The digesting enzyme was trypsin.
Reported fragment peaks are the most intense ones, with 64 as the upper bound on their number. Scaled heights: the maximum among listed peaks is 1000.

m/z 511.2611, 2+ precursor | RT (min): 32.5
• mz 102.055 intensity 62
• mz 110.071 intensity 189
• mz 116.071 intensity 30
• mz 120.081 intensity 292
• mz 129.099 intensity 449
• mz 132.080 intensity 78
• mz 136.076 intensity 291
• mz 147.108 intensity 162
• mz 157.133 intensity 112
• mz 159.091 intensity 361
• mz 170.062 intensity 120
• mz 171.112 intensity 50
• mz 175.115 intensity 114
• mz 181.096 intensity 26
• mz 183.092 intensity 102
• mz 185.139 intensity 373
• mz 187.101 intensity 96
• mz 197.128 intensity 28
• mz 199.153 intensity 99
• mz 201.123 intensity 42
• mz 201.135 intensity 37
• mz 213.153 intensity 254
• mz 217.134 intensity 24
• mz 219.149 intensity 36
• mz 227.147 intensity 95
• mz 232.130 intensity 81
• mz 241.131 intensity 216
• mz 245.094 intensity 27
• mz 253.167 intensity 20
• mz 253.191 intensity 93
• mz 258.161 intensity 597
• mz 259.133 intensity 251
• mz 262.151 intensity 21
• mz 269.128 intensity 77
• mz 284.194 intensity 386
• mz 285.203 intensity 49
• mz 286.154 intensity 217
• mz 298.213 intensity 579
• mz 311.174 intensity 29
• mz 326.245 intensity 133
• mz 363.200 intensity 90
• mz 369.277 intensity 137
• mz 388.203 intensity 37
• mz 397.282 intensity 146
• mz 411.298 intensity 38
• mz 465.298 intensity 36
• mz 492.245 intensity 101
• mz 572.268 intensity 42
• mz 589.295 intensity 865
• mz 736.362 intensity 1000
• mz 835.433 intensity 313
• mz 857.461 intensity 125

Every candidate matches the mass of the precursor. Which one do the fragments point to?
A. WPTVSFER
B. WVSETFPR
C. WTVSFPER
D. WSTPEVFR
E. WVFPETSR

Candidate E. For the b and y ions, the match counts are 1 for A, 3 for B, 1 for C, 1 for D and 7 for E.

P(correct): 99%
Peak annotations: {"262.151": "y2", "363.200": "y3", "492.245": "y4", "589.295": "y5", "736.362": "y6", "835.433": "y7", "286.154": "b2", "572.268": "y5-17", "258.161": "a2", "102.055": "immonium E", "120.081": "immonium F", "159.091": "immonium W"}